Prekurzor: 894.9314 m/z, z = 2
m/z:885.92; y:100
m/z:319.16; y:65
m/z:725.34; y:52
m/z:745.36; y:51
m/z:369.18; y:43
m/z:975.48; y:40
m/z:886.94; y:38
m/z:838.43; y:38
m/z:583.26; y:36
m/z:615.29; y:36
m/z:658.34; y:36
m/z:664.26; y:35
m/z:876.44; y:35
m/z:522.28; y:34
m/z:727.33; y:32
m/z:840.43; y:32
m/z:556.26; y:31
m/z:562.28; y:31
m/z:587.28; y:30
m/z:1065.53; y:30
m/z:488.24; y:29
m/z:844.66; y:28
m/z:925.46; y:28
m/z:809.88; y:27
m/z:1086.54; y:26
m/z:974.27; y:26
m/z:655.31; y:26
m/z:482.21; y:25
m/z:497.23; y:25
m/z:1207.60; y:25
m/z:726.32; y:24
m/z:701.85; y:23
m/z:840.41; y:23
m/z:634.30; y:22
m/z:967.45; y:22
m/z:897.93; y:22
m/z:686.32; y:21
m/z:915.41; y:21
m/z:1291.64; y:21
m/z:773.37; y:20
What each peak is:
m/z 319.16: y3
m/z 583.26: y5
m/z 725.34: y7
m/z 838.43: y8
m/z 975.48: y9
m/z 488.24: y9++
m/z 701.85: y13++
m/z 745.36: y14++
m/z 809.88: y15++
m/z 615.29: b6
m/z 686.32: b7
m/z 369.18: b4-H2O
m/z 727.33: b14-NH3++
m/z 885.92: precursor-H2O++
Interpretation: GLESEVAQHLAATYGDK
P(correct): 99%
Alternative assignments: nothing close
Formula: C77H121N21O28
Precursor mass error: -11.6 ppm
Matched intensity: 45%
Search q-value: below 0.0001
Peptide ends: one end was not made by the enzyme
Residues whose order the peaks leave open: G1-L2, E5-V6, T13-Y14, G15-K17

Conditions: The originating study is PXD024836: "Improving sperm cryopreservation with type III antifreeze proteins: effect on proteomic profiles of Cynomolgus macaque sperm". Experimental condition: organism: Macaca fascicularis; material: sperm. Proteolysis: trypsin. These spectra were measured on timsTOF Pro.